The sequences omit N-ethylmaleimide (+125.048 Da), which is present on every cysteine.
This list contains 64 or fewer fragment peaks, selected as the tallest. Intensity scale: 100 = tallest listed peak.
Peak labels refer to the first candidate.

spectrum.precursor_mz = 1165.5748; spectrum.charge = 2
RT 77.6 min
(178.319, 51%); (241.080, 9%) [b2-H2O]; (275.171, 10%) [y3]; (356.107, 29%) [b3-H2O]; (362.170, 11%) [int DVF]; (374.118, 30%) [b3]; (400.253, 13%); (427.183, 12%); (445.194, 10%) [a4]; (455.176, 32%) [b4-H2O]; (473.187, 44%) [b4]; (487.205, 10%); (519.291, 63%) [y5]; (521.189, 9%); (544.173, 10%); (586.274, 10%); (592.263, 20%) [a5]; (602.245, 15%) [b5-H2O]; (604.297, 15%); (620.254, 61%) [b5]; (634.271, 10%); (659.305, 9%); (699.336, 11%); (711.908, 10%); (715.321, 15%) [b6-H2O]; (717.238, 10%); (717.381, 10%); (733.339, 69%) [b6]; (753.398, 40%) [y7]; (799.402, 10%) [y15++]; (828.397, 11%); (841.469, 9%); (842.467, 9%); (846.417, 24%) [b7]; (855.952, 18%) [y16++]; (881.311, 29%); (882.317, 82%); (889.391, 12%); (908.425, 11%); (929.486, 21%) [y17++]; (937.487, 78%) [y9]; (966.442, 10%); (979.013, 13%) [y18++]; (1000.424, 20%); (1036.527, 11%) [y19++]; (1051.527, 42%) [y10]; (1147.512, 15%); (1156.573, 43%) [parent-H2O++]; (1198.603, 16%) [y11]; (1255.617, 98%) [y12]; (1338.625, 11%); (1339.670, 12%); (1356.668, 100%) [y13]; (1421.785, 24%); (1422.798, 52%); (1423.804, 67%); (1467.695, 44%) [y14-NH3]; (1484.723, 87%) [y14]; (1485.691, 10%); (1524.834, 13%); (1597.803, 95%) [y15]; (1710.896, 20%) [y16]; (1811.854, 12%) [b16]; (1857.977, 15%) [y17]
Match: EEDVFIIQTGFNPSPHPFGAK
P(correct): 99%
Modified residues: none
Molecular formula: C108H156N26O32
Calculated monoisotopic mass: 2329.1379 Da
Precursor mass error: -1.2 ppm
Explained intensity: 67%
Bond coverage: 14 of 20
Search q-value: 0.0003

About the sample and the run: The study's record names Yarrowia lipolytica and Rhodotorula toruloides. Sample conditions: strain: IFO0880; material: cells; method: label-free data-dependent acquisition, Orbitrap Fusion Lumos. The peptides come from proteins digested with trypsin. Peptide fragmentation: HCD.